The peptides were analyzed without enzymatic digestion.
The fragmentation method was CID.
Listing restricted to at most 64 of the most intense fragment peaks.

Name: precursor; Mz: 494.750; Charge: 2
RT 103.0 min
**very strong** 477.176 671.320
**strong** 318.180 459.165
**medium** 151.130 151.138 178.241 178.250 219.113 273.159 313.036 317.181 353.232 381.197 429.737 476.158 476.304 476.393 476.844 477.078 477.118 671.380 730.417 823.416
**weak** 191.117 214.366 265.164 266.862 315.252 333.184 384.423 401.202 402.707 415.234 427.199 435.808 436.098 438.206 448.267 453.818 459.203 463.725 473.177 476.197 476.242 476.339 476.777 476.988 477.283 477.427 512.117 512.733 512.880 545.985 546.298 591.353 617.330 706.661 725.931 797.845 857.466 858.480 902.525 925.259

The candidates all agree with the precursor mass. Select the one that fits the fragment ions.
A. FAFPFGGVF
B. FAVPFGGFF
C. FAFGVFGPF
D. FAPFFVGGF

B - FAVPFGGFF. Matched b and y ions by option: 2 for A, 6 for B, 2 for C and 2 for D.

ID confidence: 95%
Assigned peaks:
y4	427.199
y6	671.320
b2	219.113
b3	318.180
b4	415.234
b8	823.416
a2	191.117